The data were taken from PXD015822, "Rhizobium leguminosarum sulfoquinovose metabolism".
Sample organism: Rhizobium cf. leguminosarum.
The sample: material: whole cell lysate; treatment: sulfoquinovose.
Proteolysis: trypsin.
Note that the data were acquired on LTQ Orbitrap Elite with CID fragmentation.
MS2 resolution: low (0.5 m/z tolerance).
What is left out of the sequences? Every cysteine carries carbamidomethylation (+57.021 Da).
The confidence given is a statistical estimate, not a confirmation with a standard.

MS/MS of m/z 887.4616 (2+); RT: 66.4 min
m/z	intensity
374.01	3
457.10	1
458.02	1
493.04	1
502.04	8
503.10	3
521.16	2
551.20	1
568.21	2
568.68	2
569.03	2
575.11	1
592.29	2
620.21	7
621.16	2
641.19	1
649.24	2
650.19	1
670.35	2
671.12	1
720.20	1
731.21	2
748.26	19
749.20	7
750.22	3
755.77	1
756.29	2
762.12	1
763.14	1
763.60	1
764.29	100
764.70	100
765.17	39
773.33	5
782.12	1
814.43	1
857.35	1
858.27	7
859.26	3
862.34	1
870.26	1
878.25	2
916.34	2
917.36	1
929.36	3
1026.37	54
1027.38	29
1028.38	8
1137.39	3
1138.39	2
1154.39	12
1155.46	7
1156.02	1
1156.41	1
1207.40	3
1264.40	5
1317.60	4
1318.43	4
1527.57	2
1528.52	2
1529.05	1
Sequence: FVPLYQPAPSVEEAAR (confidence 99%)
Molecular formula: C82H124N20O24
Monoisotopic mass: 1772.9097 Da
Explained intensity: 53%
Ion assignments: y5 = 575.11, y8 +PSV = 858.27, y9 +A = 929.36, y10 +P = 1026.37, y11 +Q = 1154.39, y12 +Y = 1317.60, y14^2+ +PL = 764.29, b5 = 620.21, b6 +Q = 748.26, b8 +PA = 916.34, y11-17 = 1137.39, b5 13C = 621.16, b6 13C = 749.20, y8 13C = 859.26, y10 13C = 1027.38, y11-17 13C = 1138.39, y11 13C = 1155.46